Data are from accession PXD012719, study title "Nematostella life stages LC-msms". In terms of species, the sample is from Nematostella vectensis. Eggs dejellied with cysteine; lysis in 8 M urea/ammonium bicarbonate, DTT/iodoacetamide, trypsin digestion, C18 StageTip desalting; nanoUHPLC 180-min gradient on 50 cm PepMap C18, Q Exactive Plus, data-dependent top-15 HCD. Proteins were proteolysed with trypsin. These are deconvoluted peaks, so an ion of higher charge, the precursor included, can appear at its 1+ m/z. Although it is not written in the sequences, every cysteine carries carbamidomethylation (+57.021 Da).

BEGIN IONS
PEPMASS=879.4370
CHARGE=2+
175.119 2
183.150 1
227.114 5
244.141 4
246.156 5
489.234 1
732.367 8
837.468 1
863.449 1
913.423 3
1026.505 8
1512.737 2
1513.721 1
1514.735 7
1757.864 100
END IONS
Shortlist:
  SRPLYDIPYMFEAR, strong, 90%
Modifications: none
Elemental formula: C81H120N20O22S
Calculated mass: 1756.8607 Da
Intensity explained: 96%
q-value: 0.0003
Residues the ladder does not order: S1-R2, P3-D6, P8-E12
Identified fragments:
175.119: y1+
246.156: y2+
913.423: y7+
1026.505: y8+
1514.735: y12+
244.141: b2+
732.367: b6+
227.114: b2-NH3+
1757.864: parent+
489.234: int. PLYD